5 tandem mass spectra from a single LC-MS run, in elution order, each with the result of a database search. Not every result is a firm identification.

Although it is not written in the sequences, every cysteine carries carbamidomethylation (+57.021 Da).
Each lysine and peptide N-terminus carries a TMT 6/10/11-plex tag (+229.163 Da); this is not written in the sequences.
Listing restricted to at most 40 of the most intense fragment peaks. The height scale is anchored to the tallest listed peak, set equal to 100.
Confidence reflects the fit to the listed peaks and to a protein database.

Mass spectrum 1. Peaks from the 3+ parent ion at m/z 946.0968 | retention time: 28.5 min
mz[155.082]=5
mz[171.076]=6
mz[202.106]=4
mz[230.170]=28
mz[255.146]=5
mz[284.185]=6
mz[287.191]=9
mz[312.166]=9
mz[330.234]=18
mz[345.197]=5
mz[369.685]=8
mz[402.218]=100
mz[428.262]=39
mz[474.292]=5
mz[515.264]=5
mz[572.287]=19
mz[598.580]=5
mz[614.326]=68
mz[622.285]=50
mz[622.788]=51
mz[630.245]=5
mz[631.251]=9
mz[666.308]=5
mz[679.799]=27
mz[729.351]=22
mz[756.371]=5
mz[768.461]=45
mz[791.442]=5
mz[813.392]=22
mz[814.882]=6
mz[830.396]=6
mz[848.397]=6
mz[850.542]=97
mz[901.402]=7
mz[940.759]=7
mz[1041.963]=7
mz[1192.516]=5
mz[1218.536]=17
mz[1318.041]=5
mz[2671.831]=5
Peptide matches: {"GDP[Oxidation]GPSGPP[Oxidation]GIP[Oxidation]GDDGERGDDGEVGPR": "less likely"}
Peak annotations:
  428.262 y4
  614.326 y6
  729.351 y7
  901.402 y9
  622.285 y12++
  679.799 y13++
  287.191 b1
  402.218 b2
  515.264 b3
  572.287 b4
  756.371 b6
  813.392 b7
  255.146 y2-NH3
  312.166 y3-NH3
  155.082 int(GP)
  171.076 int(P[Oxidation]G)
  230.170 tag ion
  622.788 y12++ 13C

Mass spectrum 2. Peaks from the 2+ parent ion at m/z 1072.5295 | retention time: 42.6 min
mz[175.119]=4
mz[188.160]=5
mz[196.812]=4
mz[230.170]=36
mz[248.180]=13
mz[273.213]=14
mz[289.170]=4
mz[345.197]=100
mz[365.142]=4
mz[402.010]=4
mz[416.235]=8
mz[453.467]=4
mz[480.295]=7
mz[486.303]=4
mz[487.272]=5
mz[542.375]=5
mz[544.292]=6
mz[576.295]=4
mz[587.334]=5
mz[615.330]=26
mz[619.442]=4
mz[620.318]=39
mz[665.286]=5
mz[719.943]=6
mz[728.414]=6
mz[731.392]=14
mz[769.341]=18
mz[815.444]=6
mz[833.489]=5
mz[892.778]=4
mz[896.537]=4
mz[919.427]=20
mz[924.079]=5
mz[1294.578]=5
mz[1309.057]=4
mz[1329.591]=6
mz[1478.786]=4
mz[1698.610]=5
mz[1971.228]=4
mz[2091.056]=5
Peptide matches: {"N[Deamidated]AAGAISPPSEPSDAITCR": "almost certain"}
Peak annotations:
  175.119 y1
  620.318 y5
  919.427 y8
  345.197 b1
  416.235 b2
  487.272 b3
  544.292 b4
  615.330 b5
  728.414 b6
  815.444 b7
  587.334 a5
  230.170 tag ion

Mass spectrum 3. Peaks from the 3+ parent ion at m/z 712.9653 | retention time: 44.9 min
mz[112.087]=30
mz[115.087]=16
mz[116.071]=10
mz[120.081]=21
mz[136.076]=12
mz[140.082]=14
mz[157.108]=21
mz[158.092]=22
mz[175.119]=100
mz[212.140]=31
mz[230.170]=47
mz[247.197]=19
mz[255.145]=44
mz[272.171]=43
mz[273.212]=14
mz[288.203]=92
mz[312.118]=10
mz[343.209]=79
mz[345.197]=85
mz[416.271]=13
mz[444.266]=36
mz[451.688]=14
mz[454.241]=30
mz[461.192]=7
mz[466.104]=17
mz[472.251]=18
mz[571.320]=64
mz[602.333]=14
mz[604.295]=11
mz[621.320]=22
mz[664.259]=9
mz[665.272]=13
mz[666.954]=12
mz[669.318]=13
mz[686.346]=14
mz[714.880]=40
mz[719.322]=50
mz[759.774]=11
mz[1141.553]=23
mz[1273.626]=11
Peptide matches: {"DVCDSCSFNVDVEAPR + a calcium ion in place of two protons (+37.947 Da) (site open)": "highly likely"}
Peak annotations:
  175.119 y1
  272.171 y2
  343.209 y3
  472.251 y4
  571.320 y5
  345.197 b1
  444.266 b2
  604.295 b3
  719.322 b4
  157.108 y1-H2O
  158.092 y1-NH3
  255.145 y2-NH3
  454.241 y4-H2O
  416.271 a2
  112.087 imm(R-NH3)
  120.081 imm(F)
  230.170 tag ion

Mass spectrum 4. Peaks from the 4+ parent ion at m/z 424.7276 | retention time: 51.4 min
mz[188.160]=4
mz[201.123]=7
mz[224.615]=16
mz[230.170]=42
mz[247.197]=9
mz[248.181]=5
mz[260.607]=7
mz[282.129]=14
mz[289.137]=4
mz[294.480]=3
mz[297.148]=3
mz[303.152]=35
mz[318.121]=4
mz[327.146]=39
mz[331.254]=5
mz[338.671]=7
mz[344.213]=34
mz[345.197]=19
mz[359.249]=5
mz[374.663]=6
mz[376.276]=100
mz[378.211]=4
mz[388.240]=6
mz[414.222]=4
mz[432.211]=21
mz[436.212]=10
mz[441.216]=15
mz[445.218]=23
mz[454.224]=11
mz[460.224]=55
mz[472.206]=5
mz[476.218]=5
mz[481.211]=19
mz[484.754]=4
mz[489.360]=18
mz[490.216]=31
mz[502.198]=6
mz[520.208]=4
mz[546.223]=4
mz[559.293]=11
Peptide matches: {"DDVVAPDLDLK with a calcium ion in place of two protons (+37.947 Da) (unlocalised)": "highly likely"}
Peak annotations:
  376.276 y1
  489.360 y2
  345.197 b1
  460.224 b2
  559.293 b3
  359.249 y1-NH3
  230.170 tag ion

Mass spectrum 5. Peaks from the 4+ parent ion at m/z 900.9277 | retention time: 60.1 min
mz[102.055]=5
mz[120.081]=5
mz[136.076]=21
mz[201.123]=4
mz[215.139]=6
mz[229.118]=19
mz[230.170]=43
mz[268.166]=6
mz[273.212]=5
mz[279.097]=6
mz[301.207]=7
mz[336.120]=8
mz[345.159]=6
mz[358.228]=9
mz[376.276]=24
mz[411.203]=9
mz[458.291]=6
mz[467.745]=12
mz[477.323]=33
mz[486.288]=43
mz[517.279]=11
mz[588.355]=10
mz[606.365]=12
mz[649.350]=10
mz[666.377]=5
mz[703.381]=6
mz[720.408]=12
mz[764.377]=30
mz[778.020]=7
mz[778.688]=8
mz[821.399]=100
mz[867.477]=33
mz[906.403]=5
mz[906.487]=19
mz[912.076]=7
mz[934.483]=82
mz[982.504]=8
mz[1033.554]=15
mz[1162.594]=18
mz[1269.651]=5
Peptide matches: {"AGQYDGLVELATICALCNDSSLDFNETK, carrying a calcium ion in place of two protons (+37.947 Da) at an undetermined site": "highly likely"}
Peak annotations:
  376.276 y1
  477.323 y2
  606.365 y3
  720.408 y4
  867.477 y5
  982.504 y6
  1269.651 y9
  301.207 b1
  358.228 b2
  486.288 b3
  649.350 b4
  764.377 b5
  821.399 b6
  934.483 b7
  1033.554 b8
  1162.594 b9
  588.355 y3-H2O
  703.381 y4-NH3
  273.212 a1
  458.291 a3
  906.487 a7
  201.123 int(SL)
  215.139 int(TI)
  229.118 int(VE)
  279.097 int(YD)
  336.120 int(YDG)
  345.159 int(ICA)
  102.055 imm(E)
  120.081 imm(F)
  136.076 imm(Y)
  230.170 tag ion

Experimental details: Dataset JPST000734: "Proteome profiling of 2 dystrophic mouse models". Species: Mus musculus. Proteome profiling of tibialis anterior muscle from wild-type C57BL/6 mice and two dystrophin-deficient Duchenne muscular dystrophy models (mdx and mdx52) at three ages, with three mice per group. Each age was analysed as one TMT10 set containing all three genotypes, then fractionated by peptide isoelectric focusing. Sample conditions: strain: C57BL/6 background; material: tibialis anterior muscle; health: mixed: healthy and Duchenne muscular dystrophy models; multiplexed genotypes: wild type, mdx, mdx52 (3 mice each); fraction: IEF fraction 01. Proteins were proteolysed with trypsin. Instrument = Q Exactive; fragmentation = HCD.